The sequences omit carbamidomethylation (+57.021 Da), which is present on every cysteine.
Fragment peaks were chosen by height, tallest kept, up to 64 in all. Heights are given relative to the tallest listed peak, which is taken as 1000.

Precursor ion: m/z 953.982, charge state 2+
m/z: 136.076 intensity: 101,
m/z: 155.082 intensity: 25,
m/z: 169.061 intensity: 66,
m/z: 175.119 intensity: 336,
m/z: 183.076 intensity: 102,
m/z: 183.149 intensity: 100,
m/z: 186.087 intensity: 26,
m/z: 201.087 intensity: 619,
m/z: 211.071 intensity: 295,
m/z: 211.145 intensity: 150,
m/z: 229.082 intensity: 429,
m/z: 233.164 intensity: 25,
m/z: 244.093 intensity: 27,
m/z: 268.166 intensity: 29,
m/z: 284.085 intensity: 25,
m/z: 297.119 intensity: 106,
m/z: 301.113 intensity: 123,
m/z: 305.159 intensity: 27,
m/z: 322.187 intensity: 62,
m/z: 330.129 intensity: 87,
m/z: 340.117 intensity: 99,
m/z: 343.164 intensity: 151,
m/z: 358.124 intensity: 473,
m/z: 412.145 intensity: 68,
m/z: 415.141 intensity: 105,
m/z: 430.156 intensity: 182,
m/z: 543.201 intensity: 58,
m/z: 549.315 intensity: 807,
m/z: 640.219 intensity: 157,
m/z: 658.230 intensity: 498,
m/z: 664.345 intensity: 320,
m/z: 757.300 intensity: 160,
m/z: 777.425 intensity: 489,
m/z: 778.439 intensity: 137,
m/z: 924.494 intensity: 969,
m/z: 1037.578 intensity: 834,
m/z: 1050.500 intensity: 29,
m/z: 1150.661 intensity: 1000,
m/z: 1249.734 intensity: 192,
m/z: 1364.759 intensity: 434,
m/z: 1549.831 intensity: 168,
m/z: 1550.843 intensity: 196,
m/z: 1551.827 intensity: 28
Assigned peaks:
* 175.119 = y1 +R
* 322.187 = y2 +F
* 549.315 = y4 +NI
* 664.345 = y5 +D
* 777.425 = y6 +I
* 924.494 = y7 +F
* 1037.578 = y8 +L
* 1150.661 = y9 +L
* 1249.734 = y10 +V
* 1364.759 = y11 +D
* 1549.831 = y13 +GQ
* 229.082 = b2 +[Acetyl]-DA
* 358.124 = b3 +E
* 543.201 = b5 +GQ
* 658.230 = b6 +D
* 757.300 = b7 +V
* 305.159 = y2-17
* 211.071 = b2-18
* 340.117 = b3-18
* 640.219 = b6-18
* 201.087 = a2
* 330.129 = a3
* 186.087 = int. GQ
* 244.093 = int. QD
* 301.113 = int. GQD
* 343.164 = int. QDV
* 430.156 = int. EGQD
* 1550.843 = y13 13C
Assignment: [Acetyl]-DAEGQDVLLFIDNIFR
How sure: 0.85
Runners-up: none in contention
Cleavages seen: 12 of 15
Residues whose order the peaks leave open: D1-A2, G4-Q5, N13-I14

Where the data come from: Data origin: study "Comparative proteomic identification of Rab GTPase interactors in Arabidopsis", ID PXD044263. The sample was taken from Arabidopsis thaliana. Sample conditions: strain: Col-0; material: roots; treatment: naphthyl acetic acid; dose: 5 µM; time: 3 days after treatment (17 days growth); medium: 0.3x Murashige and Skoog, 1% sucrose, liquid; extract: anti-GFP co-immunoprecipitation of crosslinked microsomes. Digestion enzyme: trypsin. The mass spectrometer was Q Exactive.